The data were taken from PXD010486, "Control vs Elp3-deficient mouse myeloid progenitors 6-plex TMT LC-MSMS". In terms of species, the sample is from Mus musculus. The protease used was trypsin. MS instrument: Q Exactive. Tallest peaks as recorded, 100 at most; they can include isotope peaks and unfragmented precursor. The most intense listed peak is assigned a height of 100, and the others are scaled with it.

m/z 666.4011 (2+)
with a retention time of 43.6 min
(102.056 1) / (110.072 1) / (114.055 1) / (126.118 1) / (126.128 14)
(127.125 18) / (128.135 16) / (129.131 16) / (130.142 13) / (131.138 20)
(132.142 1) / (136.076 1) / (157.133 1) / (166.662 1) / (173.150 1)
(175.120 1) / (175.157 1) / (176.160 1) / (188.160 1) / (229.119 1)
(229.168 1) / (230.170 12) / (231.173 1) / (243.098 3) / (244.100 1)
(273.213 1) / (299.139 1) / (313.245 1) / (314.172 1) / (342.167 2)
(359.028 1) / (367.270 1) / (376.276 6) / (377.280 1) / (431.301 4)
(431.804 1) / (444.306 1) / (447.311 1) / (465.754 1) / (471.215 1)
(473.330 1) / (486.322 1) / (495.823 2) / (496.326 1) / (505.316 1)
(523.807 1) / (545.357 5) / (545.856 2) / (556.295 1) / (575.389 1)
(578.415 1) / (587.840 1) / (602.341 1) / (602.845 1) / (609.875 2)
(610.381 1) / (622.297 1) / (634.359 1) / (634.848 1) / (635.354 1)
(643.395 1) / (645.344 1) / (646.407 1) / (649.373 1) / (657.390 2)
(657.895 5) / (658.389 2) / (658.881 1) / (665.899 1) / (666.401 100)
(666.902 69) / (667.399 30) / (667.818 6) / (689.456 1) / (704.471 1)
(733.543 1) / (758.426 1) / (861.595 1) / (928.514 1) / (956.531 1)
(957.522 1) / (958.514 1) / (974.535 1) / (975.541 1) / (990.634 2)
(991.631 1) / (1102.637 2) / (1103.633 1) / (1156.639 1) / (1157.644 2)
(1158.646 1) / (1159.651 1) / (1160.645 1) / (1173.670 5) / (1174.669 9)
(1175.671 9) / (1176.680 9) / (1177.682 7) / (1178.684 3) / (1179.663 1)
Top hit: [Acetyl]-AEVEQK[TMT6plex]K[TMT6plex]
Chance of being right: 0.99
Lower-ranked matches: none close
PTMs: acetylation on the N-terminus, a TMT 6/10/11-plex tag on K6 and a TMT 6/10/11-plex tag on K7
Formula: C53[13C]8H104N12[15N]2O18
Monoisotopic mass: 1330.7862 Da
Error: +1.1 ppm
Share of listed intensity explained: 80%
Cleavages seen: 6 of 6
Source protein: Small ribosomal subunit protein uS19 (Rps15, P62843)
Protein positions: 2-8
Taxon: Mus musculus
Identified fragments: 376.28 -> y1 +K[TMT6plex] | 733.54 -> y2 +K[TMT6plex] | 861.60 -> y3 +Q | 990.63 -> y4 +E | 495.82 -> y4^2 | 545.36 -> y5^2 +V | 609.88 -> y6^2 +E | 114.06 -> b1 +[Acetyl]-A | 243.10 -> b2 +E | 342.17 -> b3 +V | 471.22 -> b4 +E | 956.53 -> b6 +QK[TMT6plex] | 314.17 -> a3 | 657.39 -> parent-18^2 | 657.90 -> parent-17^2 | 666.40 -> parent^2 | 102.06 -> E immonium | 230.17 -> cleaved tag | 126.12 -> reporter ion | 126.13 -> reporter ion | 127.13 -> reporter ion | 128.14 -> reporter ion | 129.13 -> reporter ion | 130.14 -> reporter ion | 131.14 -> reporter ion | 132.14 -> reporter ion isotope | 231.17 -> cleaved tag isotope | 244.10 -> b2 isotope | 377.28 -> y1 isotope | 496.33 -> y4^2 isotope | 545.86 -> y5^2 isotope | 610.38 -> y6^2 isotope | 666.90 -> parent^2 isotope | 667.40 -> parent^2 2nd isotope | 991.63 -> y4 isotope